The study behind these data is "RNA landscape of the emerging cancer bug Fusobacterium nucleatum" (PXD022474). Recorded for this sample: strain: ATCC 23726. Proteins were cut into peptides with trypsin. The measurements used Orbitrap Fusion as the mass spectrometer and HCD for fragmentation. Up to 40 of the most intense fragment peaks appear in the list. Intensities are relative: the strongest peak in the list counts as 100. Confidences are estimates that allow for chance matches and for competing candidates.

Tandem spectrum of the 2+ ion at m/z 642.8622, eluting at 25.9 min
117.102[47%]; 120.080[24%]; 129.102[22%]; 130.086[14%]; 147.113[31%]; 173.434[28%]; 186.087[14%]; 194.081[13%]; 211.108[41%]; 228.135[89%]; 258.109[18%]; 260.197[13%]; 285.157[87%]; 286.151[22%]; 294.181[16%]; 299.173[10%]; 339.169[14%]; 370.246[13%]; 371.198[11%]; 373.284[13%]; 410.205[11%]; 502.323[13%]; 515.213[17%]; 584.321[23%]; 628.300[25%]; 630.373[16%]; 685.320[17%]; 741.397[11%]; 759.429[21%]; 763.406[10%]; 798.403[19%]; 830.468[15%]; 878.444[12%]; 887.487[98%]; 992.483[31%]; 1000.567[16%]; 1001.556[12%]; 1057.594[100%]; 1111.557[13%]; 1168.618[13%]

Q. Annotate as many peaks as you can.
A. y1-18 at 129.102, y1-17 at 130.086, y1 at 147.113, int(QG) at 186.087, b2-17 at 211.108, b2 at 228.135, int(EQ) at 258.109, y2 at 260.197, b3 at 285.157, int(QGI) at 299.173, y3 at 373.284, y4 at 502.323, y11-18^2 at 584.321, y5 at 630.373, y6 at 759.429, y7 at 830.468, y8 at 887.487, y9 at 1000.567, y10 at 1057.594, y11-17 at 1168.618

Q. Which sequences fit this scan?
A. VQGIGAEQEIIK
Confidence: almost certain

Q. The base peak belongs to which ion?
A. Identity of m/z 1057.594: y10 - the last 10 residues (GIGAEQEIIK), charge 1+.

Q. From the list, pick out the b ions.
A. b2 and b3.

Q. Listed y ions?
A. y1, y2, y3, y4, y5, y6, y7, y8, y9 and y10.

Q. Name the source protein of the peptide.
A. Exodeoxyribonuclease 7 large subunit (xseA, Q8REN3), residues 174 to 185.